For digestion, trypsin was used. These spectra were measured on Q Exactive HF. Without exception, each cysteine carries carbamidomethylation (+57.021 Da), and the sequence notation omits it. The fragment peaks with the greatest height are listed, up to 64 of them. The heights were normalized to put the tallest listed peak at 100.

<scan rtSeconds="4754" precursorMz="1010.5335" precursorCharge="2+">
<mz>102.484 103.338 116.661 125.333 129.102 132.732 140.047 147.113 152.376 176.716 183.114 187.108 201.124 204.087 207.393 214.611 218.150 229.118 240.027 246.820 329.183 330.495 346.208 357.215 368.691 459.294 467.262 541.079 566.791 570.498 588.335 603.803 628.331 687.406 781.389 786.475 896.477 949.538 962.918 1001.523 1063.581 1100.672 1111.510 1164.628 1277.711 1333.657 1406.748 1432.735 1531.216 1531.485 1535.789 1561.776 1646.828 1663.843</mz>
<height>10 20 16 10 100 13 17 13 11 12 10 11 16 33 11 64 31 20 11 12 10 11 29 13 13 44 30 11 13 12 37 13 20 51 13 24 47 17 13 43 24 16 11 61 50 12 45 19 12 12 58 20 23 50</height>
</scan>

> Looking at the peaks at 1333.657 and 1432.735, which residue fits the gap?
The two peaks differ by 99.078; this matches valine (V), residue mass 99.068.

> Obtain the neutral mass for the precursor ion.
Take the m/z, subtract 1.00728, multiply what remains by 2, and you get 2019.052 Da.

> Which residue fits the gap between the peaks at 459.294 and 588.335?
Between the peaks lies a gap of 129.041, matching glutamate (E), for which the residue mass is 129.043.

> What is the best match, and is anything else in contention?
  EVKQEELTNYVVEIQAK	almost certain

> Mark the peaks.
y1-H2O 129.102, y1 147.113, a2 201.124, y2 218.150, b2 229.118, y3-NH3 329.183, y3 346.208, b3 357.215, y4 459.294, b4-H2O 467.262, y5 588.335, y6 687.406, b13^2 781.389, y7 786.475, y15^2 896.477, y8 949.538, precursor-H2O^2 1001.523, y9 1063.581, y10 1164.628, y11 1277.711, b11 1333.657, y12 1406.748, b12 1432.735, y13 1535.789, b13 1561.776, y14-NH3 1646.828, y14 1663.843